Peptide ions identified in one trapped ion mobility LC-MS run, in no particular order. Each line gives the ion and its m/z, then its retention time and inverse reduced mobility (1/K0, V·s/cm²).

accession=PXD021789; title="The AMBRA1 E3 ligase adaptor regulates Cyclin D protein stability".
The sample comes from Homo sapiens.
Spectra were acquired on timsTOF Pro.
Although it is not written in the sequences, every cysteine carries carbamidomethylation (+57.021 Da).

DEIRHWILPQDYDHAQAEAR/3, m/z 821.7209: 18.9 min, 1/K0 0.970
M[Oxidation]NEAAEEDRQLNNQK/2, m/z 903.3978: 1.1 min, 1/K0 1.097
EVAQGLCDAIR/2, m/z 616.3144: 18.0 min, 1/K0 0.937
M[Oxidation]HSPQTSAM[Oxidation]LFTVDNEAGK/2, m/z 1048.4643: 15.4 min, 1/K0 1.162
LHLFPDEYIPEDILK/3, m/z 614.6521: 30.2 min, 1/K0 0.880
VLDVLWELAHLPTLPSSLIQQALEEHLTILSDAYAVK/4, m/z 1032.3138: 46.9 min, 1/K0 1.238
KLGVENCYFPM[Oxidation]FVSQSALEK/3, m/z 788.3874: 24.9 min, 1/K0 0.930
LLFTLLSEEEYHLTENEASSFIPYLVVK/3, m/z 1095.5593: 40.8 min, 1/K0 1.132
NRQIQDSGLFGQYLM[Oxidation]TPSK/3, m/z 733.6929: 38.3 min, 1/K0 0.906
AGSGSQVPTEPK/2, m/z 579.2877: 4.5 min, 1/K0 0.896
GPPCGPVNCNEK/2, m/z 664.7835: 5.5 min, 1/K0 0.914
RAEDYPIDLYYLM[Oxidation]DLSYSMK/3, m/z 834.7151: 32.2 min, 1/K0 0.965
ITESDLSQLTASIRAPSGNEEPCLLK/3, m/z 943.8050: 27.5 min, 1/K0 1.030
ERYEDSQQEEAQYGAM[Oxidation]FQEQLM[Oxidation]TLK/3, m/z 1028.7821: 22.8 min, 1/K0 1.045
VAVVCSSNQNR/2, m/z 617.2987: 3.5 min, 1/K0 0.923
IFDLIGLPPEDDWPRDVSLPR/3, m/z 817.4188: 34.0 min, 1/K0 0.979
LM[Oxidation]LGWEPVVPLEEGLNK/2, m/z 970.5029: 31.4 min, 1/K0 1.158
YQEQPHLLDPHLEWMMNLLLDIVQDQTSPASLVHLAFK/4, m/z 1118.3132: 47.0 min, 1/K0 1.160
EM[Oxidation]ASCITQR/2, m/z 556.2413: 1.3 min, 1/K0 0.861
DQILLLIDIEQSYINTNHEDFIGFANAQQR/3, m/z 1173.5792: 39.7 min, 1/K0 1.171
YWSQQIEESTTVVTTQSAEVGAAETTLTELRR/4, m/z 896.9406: 30.0 min, 1/K0 1.137
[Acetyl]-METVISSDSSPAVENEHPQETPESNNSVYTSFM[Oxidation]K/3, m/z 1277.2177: 24.0 min, 1/K0 1.182
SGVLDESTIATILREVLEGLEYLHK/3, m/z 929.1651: 47.0 min, 1/K0 1.153
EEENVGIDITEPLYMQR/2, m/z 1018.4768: 25.2 min, 1/K0 1.164
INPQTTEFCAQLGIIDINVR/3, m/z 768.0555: 30.5 min, 1/K0 1.017
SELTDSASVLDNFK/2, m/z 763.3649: 22.6 min, 1/K0 1.043
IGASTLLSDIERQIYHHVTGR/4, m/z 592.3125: 35.8 min, 1/K0 0.880
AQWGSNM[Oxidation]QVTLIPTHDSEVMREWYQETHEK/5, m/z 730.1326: 25.3 min, 1/K0 0.935
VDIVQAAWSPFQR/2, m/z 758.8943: 26.6 min, 1/K0 1.037
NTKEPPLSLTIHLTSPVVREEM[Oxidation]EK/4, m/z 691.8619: 21.6 min, 1/K0 0.983
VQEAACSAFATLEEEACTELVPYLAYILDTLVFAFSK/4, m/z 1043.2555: 47.4 min, 1/K0 1.198
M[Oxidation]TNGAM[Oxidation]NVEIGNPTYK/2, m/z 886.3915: 12.7 min, 1/K0 1.077
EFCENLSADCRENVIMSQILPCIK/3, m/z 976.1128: 29.7 min, 1/K0 1.013
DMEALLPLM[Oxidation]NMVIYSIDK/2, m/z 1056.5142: 43.4 min, 1/K0 1.213